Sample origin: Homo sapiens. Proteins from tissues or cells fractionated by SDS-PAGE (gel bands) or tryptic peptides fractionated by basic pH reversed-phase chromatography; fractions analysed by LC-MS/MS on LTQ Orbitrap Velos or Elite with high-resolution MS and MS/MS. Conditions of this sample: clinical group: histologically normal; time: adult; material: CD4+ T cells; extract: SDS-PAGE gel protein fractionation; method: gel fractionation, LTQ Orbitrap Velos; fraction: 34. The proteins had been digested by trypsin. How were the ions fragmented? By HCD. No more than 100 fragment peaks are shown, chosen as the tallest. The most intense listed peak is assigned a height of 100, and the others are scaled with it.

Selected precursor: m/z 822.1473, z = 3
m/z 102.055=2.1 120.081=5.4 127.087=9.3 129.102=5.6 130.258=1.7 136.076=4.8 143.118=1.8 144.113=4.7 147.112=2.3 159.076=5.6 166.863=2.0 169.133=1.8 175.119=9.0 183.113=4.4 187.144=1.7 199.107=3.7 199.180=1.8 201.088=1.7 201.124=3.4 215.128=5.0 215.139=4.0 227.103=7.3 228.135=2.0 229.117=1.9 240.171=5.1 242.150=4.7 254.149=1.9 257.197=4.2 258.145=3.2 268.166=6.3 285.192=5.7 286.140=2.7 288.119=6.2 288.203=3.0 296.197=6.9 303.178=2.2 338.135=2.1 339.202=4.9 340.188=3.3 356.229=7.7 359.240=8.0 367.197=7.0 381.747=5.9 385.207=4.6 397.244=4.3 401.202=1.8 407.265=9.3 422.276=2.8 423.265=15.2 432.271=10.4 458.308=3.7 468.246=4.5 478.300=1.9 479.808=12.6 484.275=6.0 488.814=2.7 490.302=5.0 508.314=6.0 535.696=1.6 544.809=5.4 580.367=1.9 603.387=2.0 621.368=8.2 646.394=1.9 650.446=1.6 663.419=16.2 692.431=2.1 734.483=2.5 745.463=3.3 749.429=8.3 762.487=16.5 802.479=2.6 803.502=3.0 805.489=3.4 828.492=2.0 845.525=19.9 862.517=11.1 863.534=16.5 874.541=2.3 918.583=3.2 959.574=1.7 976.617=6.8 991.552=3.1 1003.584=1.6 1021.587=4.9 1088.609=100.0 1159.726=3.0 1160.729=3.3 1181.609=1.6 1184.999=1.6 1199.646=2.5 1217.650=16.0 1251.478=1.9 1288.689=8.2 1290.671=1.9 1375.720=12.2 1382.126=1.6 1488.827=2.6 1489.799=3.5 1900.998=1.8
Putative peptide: [Carbamyl]-KLAPPLVTLLSAEPELQYVALR
Estimated confidence: secure
Calculated mass: 2463.4101 Da; Precursor mass error: +4.0 ppm; Bond coverage: 18 of 21; Protein: AP-1 complex subunit beta-1 (AP1B1, Q10567); Species: Homo sapiens; Observed mass: 2463.420 Da; Residues the ladder does not order: K1-L2, P4-L6
Fragment annotation:
* 102.055 = immonium E
* 136.076 = immonium Y
* 144.113 = a_1
* 159.076 = internal-SA
* 175.119 = y_1
* 183.113 = internal-VT-H2O
* 187.144 = internal-TL-CO
* 199.107 = internal-EP-CO
* 201.088 = internal-AE
* 201.124 = internal-VT
* 215.139 = internal-TL
* 227.103 = internal-EP
* 242.150 = internal-LQ
* 257.197 = a_2
* 268.166 = b_2-NH3
* 285.192 = b_2
* 288.119 = internal-SAE
* 288.203 = y_2
* 339.202 = b_3-NH3
* 340.188 = internal-PEL
* 356.229 = b_3
* 359.240 = y_3
* 381.747 = b_7++
* 401.202 = internal-LSAE
* 407.265 = internal-PPLV
* 423.265 = b_8-H2O++
* 432.271 = b_8++
* 458.308 = y_4
* 468.246 = internal-PELQ
* 479.808 = b_9-H2O++
* 488.814 = b_9++
* 508.314 = internal-PPLVT
* 544.809 = y_9++
* 621.368 = y_5
* 646.394 = b_6-NH3
* 663.419 = b_6
* 745.463 = b_7-NH3
* 749.429 = y_6
* 762.487 = b_7
* 845.525 = b_8-H2O
* 862.517 = y_7
* 863.534 = b_8
* 976.617 = b_9
* 991.552 = y_8
* 1088.609 = y_9
* 1199.646 = y_10-H2O
* 1217.650 = y_10
* 1288.689 = y_11
* 1375.720 = y_12